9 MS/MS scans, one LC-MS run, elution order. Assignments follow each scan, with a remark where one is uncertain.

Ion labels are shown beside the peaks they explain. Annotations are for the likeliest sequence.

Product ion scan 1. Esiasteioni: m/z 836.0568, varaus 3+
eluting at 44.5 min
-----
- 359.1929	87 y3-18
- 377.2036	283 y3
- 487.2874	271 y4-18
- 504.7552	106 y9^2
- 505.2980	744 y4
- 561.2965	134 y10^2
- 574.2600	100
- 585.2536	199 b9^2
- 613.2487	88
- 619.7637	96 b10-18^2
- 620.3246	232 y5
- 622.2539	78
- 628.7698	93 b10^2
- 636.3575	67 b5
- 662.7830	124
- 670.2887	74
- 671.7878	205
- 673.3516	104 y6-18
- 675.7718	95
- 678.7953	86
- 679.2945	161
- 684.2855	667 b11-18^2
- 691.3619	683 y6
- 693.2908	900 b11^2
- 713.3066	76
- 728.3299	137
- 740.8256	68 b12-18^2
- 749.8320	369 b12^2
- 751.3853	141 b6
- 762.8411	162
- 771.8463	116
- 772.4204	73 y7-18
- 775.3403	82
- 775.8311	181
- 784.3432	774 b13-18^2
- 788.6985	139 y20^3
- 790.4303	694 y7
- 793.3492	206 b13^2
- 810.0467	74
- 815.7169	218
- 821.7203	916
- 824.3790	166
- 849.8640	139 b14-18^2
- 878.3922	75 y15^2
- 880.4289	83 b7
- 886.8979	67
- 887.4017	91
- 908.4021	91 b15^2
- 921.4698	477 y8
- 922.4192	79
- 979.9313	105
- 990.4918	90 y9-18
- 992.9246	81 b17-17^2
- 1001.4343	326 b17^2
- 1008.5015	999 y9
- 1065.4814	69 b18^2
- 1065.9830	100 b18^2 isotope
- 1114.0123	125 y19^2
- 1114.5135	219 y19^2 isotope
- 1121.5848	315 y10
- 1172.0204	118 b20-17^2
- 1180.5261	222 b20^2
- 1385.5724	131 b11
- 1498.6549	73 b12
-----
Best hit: (carb)-VHTVRDEEC(cam)SELSMVADKTEK, probability 85%

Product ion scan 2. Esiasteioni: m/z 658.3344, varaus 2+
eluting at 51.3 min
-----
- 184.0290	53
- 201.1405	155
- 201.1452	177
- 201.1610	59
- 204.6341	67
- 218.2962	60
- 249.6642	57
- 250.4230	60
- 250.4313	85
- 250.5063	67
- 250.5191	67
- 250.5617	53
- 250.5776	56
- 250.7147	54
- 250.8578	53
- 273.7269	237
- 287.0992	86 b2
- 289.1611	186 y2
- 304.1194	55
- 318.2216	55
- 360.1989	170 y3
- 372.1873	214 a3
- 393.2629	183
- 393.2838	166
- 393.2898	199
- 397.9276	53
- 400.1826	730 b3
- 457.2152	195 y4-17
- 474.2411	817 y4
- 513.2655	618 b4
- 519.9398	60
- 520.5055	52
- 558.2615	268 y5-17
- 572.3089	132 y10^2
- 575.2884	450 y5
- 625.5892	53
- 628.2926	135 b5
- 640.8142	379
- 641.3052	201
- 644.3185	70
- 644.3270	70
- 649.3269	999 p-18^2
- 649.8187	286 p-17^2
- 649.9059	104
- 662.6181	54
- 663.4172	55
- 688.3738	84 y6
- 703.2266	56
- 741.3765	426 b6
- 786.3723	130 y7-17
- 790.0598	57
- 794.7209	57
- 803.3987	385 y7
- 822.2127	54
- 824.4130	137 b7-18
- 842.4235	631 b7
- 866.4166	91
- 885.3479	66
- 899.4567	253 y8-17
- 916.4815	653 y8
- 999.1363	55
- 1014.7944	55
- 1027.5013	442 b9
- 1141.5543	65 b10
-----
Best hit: (carb)-ENIIDLTNANR, probability 90%

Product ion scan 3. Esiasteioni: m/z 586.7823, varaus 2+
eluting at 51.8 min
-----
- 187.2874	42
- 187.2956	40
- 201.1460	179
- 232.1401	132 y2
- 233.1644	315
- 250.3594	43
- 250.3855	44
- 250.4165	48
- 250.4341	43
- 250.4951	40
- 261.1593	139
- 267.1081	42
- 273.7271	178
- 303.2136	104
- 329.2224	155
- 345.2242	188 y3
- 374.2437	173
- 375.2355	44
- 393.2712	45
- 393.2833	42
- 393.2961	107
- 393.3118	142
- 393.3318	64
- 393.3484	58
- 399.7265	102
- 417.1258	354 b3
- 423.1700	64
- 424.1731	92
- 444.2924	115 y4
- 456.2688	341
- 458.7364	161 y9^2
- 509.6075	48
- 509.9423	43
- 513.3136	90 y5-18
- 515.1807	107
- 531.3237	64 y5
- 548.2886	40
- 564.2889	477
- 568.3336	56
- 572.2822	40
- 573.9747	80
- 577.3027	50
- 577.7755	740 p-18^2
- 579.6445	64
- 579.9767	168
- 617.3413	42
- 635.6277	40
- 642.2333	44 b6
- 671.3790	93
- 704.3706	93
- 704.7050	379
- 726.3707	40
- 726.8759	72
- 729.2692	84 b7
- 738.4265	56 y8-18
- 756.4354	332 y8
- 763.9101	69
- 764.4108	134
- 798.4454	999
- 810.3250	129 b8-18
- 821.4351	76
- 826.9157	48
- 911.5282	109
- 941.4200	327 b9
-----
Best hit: C(pyrocam)IC(cam)PAGSVLGR, probability 75%

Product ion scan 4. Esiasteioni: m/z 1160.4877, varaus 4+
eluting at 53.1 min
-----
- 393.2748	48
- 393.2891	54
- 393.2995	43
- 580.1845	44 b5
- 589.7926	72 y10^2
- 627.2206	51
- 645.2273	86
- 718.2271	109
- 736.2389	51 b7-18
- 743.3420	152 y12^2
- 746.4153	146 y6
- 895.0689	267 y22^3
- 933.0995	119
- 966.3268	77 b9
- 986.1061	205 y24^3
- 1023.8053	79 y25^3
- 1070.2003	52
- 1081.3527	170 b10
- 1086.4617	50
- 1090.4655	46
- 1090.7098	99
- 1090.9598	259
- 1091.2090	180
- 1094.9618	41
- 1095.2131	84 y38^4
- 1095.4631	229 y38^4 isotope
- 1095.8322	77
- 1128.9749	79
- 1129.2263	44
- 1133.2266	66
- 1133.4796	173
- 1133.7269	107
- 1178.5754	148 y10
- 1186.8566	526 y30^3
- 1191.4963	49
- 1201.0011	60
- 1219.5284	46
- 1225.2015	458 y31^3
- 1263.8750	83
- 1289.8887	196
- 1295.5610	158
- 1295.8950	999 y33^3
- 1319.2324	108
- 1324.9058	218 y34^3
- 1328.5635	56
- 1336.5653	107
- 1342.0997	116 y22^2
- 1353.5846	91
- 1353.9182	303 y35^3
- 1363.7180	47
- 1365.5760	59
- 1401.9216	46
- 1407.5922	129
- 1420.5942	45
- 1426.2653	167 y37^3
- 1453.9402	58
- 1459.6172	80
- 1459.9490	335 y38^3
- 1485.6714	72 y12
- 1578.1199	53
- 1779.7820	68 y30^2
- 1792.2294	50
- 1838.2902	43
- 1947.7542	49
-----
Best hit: TC(cam)TGC(cam)SSPDN(deam)GGC(cam)SQIC(cam)LPLRPGSWEC(cam)DC(cam)FPGYDLQSDRK, probability 80% / TC(cam)TGC(cam)SSPDNGGC(cam)SQIC(cam)LPLRPGSWEC(cam)DC(cam)FPGYDLQSDRK via the M+1 peak, probability 5%
The 1 Da shift has two readings: isotope or deamidation.

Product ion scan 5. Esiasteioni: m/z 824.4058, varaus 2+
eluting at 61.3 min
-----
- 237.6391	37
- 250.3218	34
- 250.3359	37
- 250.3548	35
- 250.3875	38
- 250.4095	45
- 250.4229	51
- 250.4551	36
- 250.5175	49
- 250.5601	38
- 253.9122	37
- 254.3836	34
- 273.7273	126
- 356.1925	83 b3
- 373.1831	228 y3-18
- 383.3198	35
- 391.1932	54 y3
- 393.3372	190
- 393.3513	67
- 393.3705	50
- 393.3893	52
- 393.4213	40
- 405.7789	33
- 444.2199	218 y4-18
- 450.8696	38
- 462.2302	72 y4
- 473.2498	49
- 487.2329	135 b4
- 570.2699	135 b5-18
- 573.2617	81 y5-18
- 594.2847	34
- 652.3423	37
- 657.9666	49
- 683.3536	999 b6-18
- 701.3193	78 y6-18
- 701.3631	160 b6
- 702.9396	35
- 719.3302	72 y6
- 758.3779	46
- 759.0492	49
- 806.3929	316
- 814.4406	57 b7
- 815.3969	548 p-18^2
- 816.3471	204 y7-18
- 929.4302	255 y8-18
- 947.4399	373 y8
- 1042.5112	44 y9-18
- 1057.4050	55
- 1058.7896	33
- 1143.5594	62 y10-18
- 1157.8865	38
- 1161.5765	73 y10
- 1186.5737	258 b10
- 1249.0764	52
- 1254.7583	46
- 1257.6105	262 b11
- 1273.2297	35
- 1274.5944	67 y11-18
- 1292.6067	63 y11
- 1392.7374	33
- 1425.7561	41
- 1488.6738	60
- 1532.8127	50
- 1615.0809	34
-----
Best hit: (carb)-QAIMTILDQEADTR, probability 90%

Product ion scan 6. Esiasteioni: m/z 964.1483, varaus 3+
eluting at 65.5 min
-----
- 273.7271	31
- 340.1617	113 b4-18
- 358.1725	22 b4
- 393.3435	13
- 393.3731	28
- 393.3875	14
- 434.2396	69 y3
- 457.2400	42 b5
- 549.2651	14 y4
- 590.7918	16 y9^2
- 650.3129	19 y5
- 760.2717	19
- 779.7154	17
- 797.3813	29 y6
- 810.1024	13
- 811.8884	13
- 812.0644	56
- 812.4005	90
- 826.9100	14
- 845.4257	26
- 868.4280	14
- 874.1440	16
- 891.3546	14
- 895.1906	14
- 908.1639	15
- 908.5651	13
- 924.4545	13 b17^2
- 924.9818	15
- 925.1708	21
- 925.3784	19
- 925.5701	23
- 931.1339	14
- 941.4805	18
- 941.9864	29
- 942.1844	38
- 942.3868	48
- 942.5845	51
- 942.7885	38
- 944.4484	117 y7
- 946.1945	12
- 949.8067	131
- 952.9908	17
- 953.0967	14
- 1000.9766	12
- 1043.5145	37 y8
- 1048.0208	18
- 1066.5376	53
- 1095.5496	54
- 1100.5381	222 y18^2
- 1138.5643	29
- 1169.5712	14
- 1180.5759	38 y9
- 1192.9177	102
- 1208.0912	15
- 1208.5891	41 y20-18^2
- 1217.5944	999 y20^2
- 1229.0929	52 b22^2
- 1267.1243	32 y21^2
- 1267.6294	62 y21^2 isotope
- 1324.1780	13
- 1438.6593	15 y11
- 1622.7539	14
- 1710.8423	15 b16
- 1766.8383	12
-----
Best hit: (carb)-GGSLVPHPFGISLFEEHVFFTDWTK, probability 35%

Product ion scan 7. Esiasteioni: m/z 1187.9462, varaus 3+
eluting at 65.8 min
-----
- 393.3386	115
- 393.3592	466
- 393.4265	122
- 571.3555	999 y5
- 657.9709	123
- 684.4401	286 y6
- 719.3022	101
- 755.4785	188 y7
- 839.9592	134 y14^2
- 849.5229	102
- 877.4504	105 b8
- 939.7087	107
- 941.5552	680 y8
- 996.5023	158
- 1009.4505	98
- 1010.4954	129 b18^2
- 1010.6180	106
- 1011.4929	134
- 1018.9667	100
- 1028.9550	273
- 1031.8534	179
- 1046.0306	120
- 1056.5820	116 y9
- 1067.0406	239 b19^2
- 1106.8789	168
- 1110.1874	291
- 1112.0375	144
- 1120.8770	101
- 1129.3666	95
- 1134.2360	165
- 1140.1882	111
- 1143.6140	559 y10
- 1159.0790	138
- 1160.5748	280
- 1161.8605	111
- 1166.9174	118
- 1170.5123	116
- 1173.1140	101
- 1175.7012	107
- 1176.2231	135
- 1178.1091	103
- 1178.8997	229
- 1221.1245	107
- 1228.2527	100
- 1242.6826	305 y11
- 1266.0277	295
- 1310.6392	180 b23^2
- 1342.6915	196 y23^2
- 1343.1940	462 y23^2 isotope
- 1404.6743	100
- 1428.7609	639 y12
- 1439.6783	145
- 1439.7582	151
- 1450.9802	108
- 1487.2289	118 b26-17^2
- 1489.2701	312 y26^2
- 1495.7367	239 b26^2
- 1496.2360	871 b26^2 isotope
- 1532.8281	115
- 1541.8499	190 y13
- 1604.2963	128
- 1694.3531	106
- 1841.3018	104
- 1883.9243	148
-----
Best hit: LIQNDVGHPFSLAVFEDHLWVSDWAIPSVIR via the M+1 peak, probability 30% / LIQN(deam)DVGHPFSLAVFEDHLWVSDWAIPSVIR, probability 15%
The 1 Da shift has two readings: isotope or deamidation.

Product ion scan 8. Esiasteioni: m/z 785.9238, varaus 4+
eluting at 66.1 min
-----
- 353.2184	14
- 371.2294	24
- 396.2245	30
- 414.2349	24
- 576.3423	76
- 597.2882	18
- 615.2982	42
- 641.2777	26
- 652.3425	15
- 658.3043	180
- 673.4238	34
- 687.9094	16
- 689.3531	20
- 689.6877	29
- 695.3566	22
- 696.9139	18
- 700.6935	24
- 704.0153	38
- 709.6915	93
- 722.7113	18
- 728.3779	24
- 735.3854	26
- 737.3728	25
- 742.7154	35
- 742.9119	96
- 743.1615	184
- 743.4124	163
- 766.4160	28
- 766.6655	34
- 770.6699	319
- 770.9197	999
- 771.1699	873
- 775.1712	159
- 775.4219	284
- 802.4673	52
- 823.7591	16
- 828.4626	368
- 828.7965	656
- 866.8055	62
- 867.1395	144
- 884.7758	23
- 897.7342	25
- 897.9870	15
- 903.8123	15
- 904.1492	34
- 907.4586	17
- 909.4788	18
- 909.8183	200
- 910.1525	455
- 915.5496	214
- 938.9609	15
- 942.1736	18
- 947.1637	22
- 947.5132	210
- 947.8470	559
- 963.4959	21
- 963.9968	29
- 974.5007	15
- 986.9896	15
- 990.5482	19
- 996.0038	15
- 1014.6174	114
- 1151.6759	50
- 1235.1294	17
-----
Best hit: unknown

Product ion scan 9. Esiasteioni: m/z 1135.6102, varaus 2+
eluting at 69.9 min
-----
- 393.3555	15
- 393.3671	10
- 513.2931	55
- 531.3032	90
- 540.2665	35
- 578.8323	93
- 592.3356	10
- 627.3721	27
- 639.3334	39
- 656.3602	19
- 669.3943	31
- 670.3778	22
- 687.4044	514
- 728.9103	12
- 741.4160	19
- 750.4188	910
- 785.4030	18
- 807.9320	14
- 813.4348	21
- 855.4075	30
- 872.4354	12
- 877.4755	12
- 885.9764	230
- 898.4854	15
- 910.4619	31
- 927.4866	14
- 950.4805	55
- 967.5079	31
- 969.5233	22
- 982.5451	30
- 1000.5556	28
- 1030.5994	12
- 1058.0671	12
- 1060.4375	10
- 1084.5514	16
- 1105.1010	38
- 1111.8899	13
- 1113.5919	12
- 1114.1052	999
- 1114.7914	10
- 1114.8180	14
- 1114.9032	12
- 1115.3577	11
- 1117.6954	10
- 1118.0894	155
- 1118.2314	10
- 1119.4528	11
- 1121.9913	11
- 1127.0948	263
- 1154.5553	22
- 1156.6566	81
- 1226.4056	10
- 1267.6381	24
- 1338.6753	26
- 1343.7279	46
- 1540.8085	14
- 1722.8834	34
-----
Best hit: no confident match

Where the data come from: Sample species: Mus musculus. Sample conditions: genotype: humanized sickle cell disease (Townes); material: urinary exosomes. The sample was digested using trypsin. The instrument in this experiment was LTQ Orbitrap; ions were fragmented by CID.